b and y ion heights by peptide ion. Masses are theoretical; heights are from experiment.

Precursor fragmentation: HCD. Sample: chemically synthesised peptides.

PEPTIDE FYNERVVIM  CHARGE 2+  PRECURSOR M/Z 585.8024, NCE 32
150.058 <46> <y1>
263.142 <28> <y2>
311.139 <7> <b2>
355.666 <11> <b5++>
405.201 <7> <b6++>
617.380 <4> <y5>
710.326 <26> <b5>
746.423 <13> <y6>
809.394 <38> <b6>
860.466 <100> <y7>
908.462 <88> <b7>
1021.547 <16> <b8>
1023.529 <23> <y8>

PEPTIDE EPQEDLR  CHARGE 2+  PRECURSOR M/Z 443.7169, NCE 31
175.119 <40> <y1>
288.203 <82> <y2>
330.669 <4> <y5++>
379.196 <32> <y6++>
403.230 <84> <y3>
532.273 <100> <y4>
660.331 <76> <y5>
757.384 <1> <y6>

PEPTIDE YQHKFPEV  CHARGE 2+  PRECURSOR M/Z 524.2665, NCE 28
118.086 <18> <y1>
247.129 <11> <y2>
292.129 <56> <b2>
344.182 <64> <y3>
378.706 <50> <y6++>
401.206 <14> <b6++>
429.188 <26> <b3>
465.727 <73> <b7++>
491.250 <35> <y4>
557.283 <15> <b4>
619.345 <20> <y5>
704.352 <57> <b5>
756.404 <100> <y6>
930.447 <18> <b7>

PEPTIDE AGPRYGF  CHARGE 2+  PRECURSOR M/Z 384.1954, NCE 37
129.066 <49> <b2>
166.086 <100> <y1>
223.108 <22> <y2>
226.119 <6> <b3>
320.166 <31> <y5++>
382.220 <21> <b4>
386.171 <7> <y3>
542.272 <57> <y4>
602.305 <16> <b6>
639.325 <98> <y5>
696.346 <80> <y6>

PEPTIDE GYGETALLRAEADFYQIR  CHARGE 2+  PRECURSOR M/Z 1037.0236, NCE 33
175.119 <39> <y1>
221.092 <5> <b2>
278.114 <8> <b3>
288.203 <5> <y2>
407.156 <2> <b4>
416.262 <4> <y3>
508.204 <3> <b5>
579.241 <5> <b6>
579.325 <5> <y4>
634.823 <2> <y10++>
674.331 <7> <b13++>
691.365 <4> <y11++>
692.325 <5> <b7>
726.393 <100> <y5>
783.425 <4> <y13++>
805.409 <2> <b8>
833.949 <29> <y14++>
841.420 <6> <y6>
898.471 <2> <y15++>
912.457 <18> <y7>
926.981 <2> <y16++>
961.510 <8> <b9>
1032.547 <2> <b10>
1041.500 <10> <y8>
1112.537 <26> <y9>
1161.590 <12> <b11>
1232.627 <3> <b12>
1347.654 <69> <b13>
1494.722 <9> <b14>
1657.786 <7> <b15>
1785.844 <7> <b16>
1898.928 <5> <b17>

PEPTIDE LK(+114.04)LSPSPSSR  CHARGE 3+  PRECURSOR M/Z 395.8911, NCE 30
175.119 <8> <y1>
223.622 <23> <y4++>
262.151 <4> <y2>
278.676 <2> <b4++>
315.664 <1> <y6++>
327.203 <4> <b5++>
349.183 <25> <y3>
356.229 <7> <b2>
446.236 <100> <y4>
469.313 <5> <b3>
533.268 <12> <y5>
556.345 <33> <b4>
630.321 <7> <y6>
740.430 <2> <b6>
830.437 <1> <y8>

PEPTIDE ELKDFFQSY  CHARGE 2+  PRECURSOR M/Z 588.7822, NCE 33
182.081 <100> <y1>
243.134 <3> <b2>
269.113 <83> <y2>
371.229 <2> <b3>
397.172 <3> <y3>
486.256 <6> <b4>
633.324 <10> <b5>
780.393 <11> <b6>
908.451 <6> <b7>
934.430 <6> <y7>
995.483 <2> <b8>

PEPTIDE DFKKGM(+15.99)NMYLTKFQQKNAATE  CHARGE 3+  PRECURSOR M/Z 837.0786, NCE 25
148.060 <50> <y1>
249.108 <100> <y2>
995.972 <50> <y17++>

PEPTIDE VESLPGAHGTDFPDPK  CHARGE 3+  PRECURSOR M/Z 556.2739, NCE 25
147.113 <2> <y1>
229.118 <50> <b2>
244.166 <79> <y2>
316.150 <12> <b3>
429.234 <2> <b4>
456.245 <2> <y4>
507.238 <2> <y9++>
571.267 <2> <y11++>
603.314 <8> <y5>
619.794 <95> <y12++>
676.336 <9> <y13++>
712.328 <3> <b14++>
719.852 <100> <y14++>
784.373 <28> <y15++>
876.410 <4> <y8>
1013.469 <2> <y9>
1211.569 <1> <b12>
1238.580 <3> <y12>

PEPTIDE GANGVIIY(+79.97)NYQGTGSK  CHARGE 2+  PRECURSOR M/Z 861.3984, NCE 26
234.145 <1> <y2>
243.109 <4> <b3>
291.166 <7> <y3>
300.130 <20> <b4>
392.214 <3> <y4>
399.199 <29> <b5>
449.235 <19> <y5>
512.283 <14> <b6>
577.294 <8> <y6>
605.761 <3> <y10++>
625.367 <5> <b7>
662.303 <15> <y11++>
711.837 <1> <y12++>
740.357 <10> <y7>
832.888 <1> <y15++>
854.400 <17> <y8>
868.396 <2> <b8>
1097.430 <50> <y9>
1210.514 <65> <y10>
1323.598 <100> <y11>
1422.667 <4> <y12>
1479.688 <4> <y13>

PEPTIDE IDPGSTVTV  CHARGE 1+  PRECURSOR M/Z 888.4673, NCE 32
219.134 <20> <y2>
229.118 <6> <b2>
383.193 <10> <b4>
470.225 <10> <b5>
571.272 <19> <b6>
660.356 <100> <y7>
670.341 <42> <b7>
771.388 <34> <b8>
775.383 <4> <y8>

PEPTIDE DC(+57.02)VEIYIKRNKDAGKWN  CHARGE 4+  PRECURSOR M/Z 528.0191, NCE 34
133.061 <100> <y1>
276.065 <37> <b2>
319.140 <10> <y2>
375.133 <3> <b3>
443.918 <2> <y11+++>
447.235 <2> <y3>
498.272 <19> <y12+++>
504.176 <2> <b4>
504.257 <6> <y4>
535.967 <28> <y13+++>
544.783 <5> <y9++>
575.294 <9> <y5>
578.981 <39> <y14+++>
608.831 <13> <y10++>
612.004 <51> <y15+++>
659.672 <2> <b16+++>
665.373 <18> <y11++>
690.321 <4> <y6>
746.905 <26> <y12++>
803.447 <14> <y13++>
867.968 <6> <y14++>
932.458 <3> <y8>

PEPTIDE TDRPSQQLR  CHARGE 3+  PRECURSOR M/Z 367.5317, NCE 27
175.119 <39> <y1>
279.138 <5> <b5++>
288.203 <23> <y2>
343.167 <7> <b6++>
364.706 <11> <y6++>
373.183 <11> <b3>
416.262 <41> <y3>
442.757 <46> <y7++>
500.270 <100> <y8++>
557.268 <13> <b5>
728.405 <7> <y6>

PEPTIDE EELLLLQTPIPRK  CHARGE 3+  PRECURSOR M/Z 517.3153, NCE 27
259.092 <14> <b2>
305.705 <5> <y5++>
356.229 <7> <y6++>
372.177 <5> <b3>
400.267 <11> <y3>
420.259 <10> <y7++>
476.801 <55> <y8++>
485.261 <2> <b4>
533.343 <100> <y9++>
589.885 <54> <y10++>
598.345 <4> <b5>
610.404 <47> <y5>
646.427 <32> <y11++>
710.948 <2> <y12++>
711.451 <27> <y6>
839.510 <11> <y7>
952.594 <4> <y8>
1065.678 <2> <y9>